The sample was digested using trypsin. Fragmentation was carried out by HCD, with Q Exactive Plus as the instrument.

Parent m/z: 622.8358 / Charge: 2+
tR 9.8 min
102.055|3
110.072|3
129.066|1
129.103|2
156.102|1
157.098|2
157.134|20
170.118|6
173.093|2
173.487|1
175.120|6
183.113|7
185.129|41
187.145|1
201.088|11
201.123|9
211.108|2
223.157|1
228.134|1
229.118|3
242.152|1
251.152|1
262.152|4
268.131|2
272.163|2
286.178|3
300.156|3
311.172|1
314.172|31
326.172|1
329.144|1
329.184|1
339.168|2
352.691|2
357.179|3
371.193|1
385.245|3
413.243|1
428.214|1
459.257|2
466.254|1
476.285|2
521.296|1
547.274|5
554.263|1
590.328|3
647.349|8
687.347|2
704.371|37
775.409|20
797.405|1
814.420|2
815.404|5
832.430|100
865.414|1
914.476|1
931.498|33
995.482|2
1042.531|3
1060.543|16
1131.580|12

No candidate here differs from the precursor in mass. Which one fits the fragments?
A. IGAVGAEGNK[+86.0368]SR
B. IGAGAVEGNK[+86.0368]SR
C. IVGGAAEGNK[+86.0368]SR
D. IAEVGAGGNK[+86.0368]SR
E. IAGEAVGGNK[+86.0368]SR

Answer: D

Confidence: 90%
Peak labels: y1 at 175.120, y2 at 262.152, y3 at 476.285, y4 at 590.328, y5 at 647.349, y6 at 704.371, y6++ at 352.691, y7 at 775.409, y8 at 832.430, y9 at 931.498, y9++ at 466.254, y10 at 1060.543, y11 at 1131.580, b2 at 185.129, b3 at 314.172, b4 at 413.243, y3-NH3 at 459.257, y6-NH3 at 687.347, y8-H2O at 814.420, y8-NH3 at 815.404, y9-NH3 at 914.476, y10-H2O at 1042.531, a2 at 157.134, a3 at 286.178, a4 at 385.245, internal-GA at 129.066, internal-VG-CO at 129.103, internal-VG at 157.098, internal-AE-CO at 173.093, internal-AE at 201.088, internal-EV-CO at 201.123, internal-EV-H2O at 211.108, internal-VGA at 228.134, internal-EV at 229.118, internal-AEV at 300.156, internal-NK[+86.0368] at 329.184, internal-AEVG at 357.179, imm E at 102.055